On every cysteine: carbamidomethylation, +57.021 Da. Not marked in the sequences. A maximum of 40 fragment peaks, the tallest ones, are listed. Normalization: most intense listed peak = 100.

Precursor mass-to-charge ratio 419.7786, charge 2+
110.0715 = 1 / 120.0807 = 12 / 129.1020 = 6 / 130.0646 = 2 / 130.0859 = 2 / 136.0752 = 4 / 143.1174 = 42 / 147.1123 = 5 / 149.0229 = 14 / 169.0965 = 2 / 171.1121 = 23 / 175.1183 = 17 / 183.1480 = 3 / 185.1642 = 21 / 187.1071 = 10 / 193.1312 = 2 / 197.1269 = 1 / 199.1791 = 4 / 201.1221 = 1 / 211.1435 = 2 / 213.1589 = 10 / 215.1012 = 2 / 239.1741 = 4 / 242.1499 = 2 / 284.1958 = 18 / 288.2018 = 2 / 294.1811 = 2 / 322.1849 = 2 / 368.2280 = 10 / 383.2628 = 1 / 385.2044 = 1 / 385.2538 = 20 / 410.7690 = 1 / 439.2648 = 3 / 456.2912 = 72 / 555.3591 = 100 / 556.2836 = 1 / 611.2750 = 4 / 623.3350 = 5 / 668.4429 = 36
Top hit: GLIVAPIR (confidence 0.99)
Modified residues: none; Chemical formula: C39H71N11O9; Calculated mass: 837.5436 Da; Mass error: -1.2 ppm; Cleavages seen: 6 of 7; Residues the ladder does not order: G1-L2
Peak labels: 175.1183 = y1 +R; 288.2018 = y2 +I; 385.2538 = y3 +P; 456.2912 = y4 +A; 555.3591 = y5 +V; 668.4429 = y6 +I; 171.1121 = b2 +GL; 284.1958 = b3 +I; 383.2628 = b4 +V; 368.2280 = y3-17; 439.2648 = y4-17; 143.1174 = a2; 410.7690 = prec-18^2+; 169.0965 = internal AP; 183.1480 = internal PI-28; 185.1642 = internal IV-28; 211.1435 = internal PI; 213.1589 = internal IV

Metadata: Organism of origin: Marchantia polymorpha. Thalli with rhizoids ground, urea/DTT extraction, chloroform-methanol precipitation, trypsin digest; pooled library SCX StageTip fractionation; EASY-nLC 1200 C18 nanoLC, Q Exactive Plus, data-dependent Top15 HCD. For digestion, trypsin was used. For these measurements the instrument was Q Exactive Plus and fragmentation was done by HCD.